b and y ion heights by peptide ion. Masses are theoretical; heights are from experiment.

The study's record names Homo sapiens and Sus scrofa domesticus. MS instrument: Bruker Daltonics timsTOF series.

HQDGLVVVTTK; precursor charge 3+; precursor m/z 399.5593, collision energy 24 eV
248.1605 (15) = y(2)+
266.1248 (27) = b(2)+
349.2082 (18) = y(3)+
381.1517 (37) = b(3)+
438.1732 (81) = b(4)+
448.2766 (57) = y(4)+
547.3450 (43) = y(5)+
551.2573 (100) = b(5)+
646.4134 (53) = y(6)+
650.3256 (42) = b(6)+
749.3940 (24) = b(7)+

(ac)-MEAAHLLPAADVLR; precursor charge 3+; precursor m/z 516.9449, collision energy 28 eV
303.1009 (31) = b(2)+
371.2163 (53) = y(7)++
374.1380 (37) = b(3)+
387.2714 (46) = y(3)+
445.1751 (31) = b(4)+
502.2984 (35) = y(4)+
552.8298 (70) = y(10)++
573.3355 (54) = y(5)+
582.2341 (32) = b(5)+
588.3484 (56) = y(11)++
623.8669 (32) = y(12)++
631.3159 (36) = b(12)++
644.3726 (34) = y(6)+
688.3882 (41) = y(13)++
695.3181 (27) = b(6)+
741.4254 (100) = y(7)+
808.4022 (38) = b(7)+
854.5094 (22) = y(8)+
967.5935 (20) = y(9)+
1104.6525 (25) = y(10)+

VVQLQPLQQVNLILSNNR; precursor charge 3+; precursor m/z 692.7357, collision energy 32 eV
327.2027 (58) = b(3)+
403.2048 (55) = y(3)+
440.2867 (35) = b(4)+
472.2696 (50) = y(8)++
490.2368 (30) = y(4)+
568.3453 (65) = b(5)+
603.3209 (81) = y(5)+
649.8624 (42) = y(11)++
665.3981 (42) = b(6)+
716.4050 (61) = y(6)+
754.9308 (48) = y(13)++
778.4822 (54) = b(7)+
829.4890 (34) = y(7)+
906.5407 (35) = b(8)+
943.5320 (100) = y(8)+
1042.6003 (33) = y(9)+
1247.7107 (21) = b(11)+

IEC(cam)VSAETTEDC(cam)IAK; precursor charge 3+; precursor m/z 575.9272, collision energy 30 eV
331.2340 (18) = y(3)+
403.1646 (30) = b(3)+
418.6945 (100) = y(7)++
491.2646 (46) = y(4)+
502.2330 (47) = b(4)+
606.2916 (89) = y(5)+
660.3021 (41) = b(6)+
735.3342 (64) = y(6)+
789.3447 (38) = b(7)+
836.3818 (62) = y(7)+
937.4295 (20) = y(8)+
1066.4722 (39) = y(9)+